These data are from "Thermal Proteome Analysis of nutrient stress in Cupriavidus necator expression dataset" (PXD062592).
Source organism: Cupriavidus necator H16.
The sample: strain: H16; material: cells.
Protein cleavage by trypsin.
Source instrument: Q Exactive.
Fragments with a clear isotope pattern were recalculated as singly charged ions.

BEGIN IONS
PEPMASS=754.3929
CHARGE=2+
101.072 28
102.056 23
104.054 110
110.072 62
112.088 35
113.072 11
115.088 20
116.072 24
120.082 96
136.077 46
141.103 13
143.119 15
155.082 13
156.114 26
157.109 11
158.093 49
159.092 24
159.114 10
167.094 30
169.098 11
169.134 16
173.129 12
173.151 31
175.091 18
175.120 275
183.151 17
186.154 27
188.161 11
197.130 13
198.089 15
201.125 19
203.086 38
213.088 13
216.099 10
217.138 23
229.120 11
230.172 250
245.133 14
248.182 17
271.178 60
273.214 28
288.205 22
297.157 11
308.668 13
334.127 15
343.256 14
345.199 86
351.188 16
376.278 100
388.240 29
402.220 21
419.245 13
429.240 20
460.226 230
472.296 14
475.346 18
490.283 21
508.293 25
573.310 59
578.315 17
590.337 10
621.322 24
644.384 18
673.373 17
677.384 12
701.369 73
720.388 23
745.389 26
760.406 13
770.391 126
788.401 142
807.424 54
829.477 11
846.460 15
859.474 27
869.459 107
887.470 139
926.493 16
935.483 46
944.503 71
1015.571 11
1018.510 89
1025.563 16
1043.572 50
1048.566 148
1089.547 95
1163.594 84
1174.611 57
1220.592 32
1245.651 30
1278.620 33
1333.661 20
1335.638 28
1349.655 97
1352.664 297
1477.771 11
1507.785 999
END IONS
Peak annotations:
y1 +R: 175.120
y2 +L: 288.205
y3 +M: 419.245
y4 +A: 490.283
y5 +M: 621.322
y6 +V: 720.388
y7 +S: 807.424
y8 +Q: 935.483
y9 +L: 1048.566
y10 +D: 1163.594
b1 +[+229.1629]-D: 345.199
b2 +D: 460.226
b3 +L: 573.310
b4 +Q: 701.369
b5 +S: 788.401
b6 +V: 887.470
b7 +M: 1018.510
b8 +A: 1089.547
b9 +M: 1220.592
y1-H2O: 157.109
y1-NH3: 158.093
y2-NH3: 271.178
y3-NH3: 402.220
b5-H2O: 770.391
b6-H2O: 869.459
a4: 673.373
a5: 760.406
a6: 859.474
prec-H2O++: 745.389
prec: 1507.785
internal MA-CO: 175.091
internal QS-H2O: 198.089
internal DL-CO: 201.125
internal MA: 203.086
internal QS: 216.099
internal ML-CO: 217.138
internal DL: 229.120
internal ML: 245.133
internal MAM: 334.127
Imm-Q: 101.072
Imm-M: 104.054
Imm-R-NH3: 112.088
whole tag: 230.172
Call: [+229.1629]-DDLQSVMAMLR (secure)
Calculated mass: 1506.7737 Da; Precursor error: -1.6 ppm; Backbone bonds with an ion: 10 of 10; Protein's organism: Cupriavidus necator; Precursor neutral mass: 1506.771 Da